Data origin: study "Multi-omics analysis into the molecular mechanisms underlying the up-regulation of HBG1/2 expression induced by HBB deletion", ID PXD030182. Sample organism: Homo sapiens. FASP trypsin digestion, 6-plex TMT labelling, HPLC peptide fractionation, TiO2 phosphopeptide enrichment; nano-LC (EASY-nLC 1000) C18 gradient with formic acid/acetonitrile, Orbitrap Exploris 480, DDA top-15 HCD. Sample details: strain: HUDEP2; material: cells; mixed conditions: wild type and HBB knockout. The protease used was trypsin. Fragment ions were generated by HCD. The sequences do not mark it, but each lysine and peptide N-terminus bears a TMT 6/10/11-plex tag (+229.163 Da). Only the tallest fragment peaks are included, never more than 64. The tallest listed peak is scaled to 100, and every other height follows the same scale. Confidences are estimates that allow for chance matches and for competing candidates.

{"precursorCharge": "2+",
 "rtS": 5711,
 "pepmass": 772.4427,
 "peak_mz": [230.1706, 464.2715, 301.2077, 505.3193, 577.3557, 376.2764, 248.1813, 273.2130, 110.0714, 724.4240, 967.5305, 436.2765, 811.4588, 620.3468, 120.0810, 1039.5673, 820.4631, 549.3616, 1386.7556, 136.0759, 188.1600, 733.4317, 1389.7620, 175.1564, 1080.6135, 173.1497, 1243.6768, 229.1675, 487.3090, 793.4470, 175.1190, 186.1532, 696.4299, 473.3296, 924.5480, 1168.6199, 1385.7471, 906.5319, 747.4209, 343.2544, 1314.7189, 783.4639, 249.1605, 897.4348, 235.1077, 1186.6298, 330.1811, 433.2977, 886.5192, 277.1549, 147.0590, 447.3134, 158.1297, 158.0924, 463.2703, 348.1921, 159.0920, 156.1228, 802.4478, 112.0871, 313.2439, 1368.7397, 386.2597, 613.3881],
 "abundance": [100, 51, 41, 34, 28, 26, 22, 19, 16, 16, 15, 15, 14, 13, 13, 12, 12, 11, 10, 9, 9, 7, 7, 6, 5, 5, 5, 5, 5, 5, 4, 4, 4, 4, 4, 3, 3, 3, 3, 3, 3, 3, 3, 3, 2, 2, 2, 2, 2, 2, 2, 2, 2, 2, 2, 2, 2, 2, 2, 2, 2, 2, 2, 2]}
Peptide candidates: {"AYIFSIDEK": "99%"}
Chemical formula: C67[13C]8H116N12[15N]2O20; Error: +0.6 ppm; Intensity explained: 78%; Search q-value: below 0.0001; Organism: Homo sapiens; Measured neutral mass: 1542.871 Da
Ion assignments:
* 120.0810 = immonium F
* 136.0759 = immonium Y
* 230.1706 = tag ion
* 235.1077 = internal FS
* 249.1605 = internal YI-CO
* 273.2130 = a1+
* 277.1549 = internal YI
* 301.2077 = b1+
* 330.1811 = internal IFS-H2O
* 348.1921 = internal IFS
* 376.2764 = y1+
* 436.2765 = a2+
* 464.2715 = b2+
* 487.3090 = y2-H2O+
* 505.3193 = y2+
* 549.3616 = a3+
* 577.3557 = b3+
* 620.3468 = y3+
* 696.4299 = a4+
* 724.4240 = b4+
* 733.4317 = y4+
* 783.4639 = a5+
* 793.4470 = b5-H2O+
* 802.4478 = y5-H2O+
* 811.4588 = b5+
* 820.4631 = y5+
* 906.5319 = b6-H2O+
* 924.5480 = b6+
* 967.5305 = y6+
* 1039.5673 = b7+
* 1080.6135 = y7+
* 1168.6199 = b8+
* 1243.6768 = y8+